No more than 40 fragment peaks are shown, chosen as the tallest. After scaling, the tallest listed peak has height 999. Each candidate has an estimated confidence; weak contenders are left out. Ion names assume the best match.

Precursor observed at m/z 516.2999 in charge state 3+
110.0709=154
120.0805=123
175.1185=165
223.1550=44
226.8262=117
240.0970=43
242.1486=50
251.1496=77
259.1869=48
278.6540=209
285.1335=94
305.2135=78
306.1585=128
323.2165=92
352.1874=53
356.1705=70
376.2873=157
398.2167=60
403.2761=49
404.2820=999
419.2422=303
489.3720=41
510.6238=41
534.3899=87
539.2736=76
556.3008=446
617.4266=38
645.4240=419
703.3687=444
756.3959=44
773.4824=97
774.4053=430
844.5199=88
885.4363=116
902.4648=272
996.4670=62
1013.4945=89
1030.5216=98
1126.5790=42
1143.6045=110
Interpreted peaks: 175.1185 y1 +R | 306.1585 y2 +M | 419.2422 y3 +L | 556.3008 y4 +H | 278.6540 y4++ | 703.3687 y5 +F | 352.1874 y5++ | 774.4053 y6 +A | 902.4648 y7 +Q | 1030.5216 y8 +Q | 1143.6045 y9 +L | 404.2820 b1 +[+304.2071]-V | 645.4240 b3 +LQ | 773.4824 b4 +Q | 844.5199 b5 +A | 539.2736 y4-NH3 | 885.4363 y7-NH3 | 1013.4945 y8-NH3 | 1126.5790 y9-NH3 | 376.2873 a1 | 489.3720 a2 | 617.4266 a3 | 510.6238 p-NH3+++ | 223.1550 int(HL-CO) | 242.1486 int(LQ) | 251.1496 int(HL) | 285.1335 int(FH) | 356.1705 int(AFH) | 398.2167 int(FHL) | 110.0709 imm H | 120.0805 imm F | 305.2135 cleaved tag
Proposed sequence: [+304.2071]-VLQQAFHLMR
Confidence: high
Elemental formula: C64[13C]7H116N18[15N]2O16S; Mass error: +0.3 ppm; Matched intensity: 91%; Bond coverage: 9 of 9; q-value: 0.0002

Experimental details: Proteins were digested with trypsin. The peptides were measured on Orbitrap Fusion Lumos.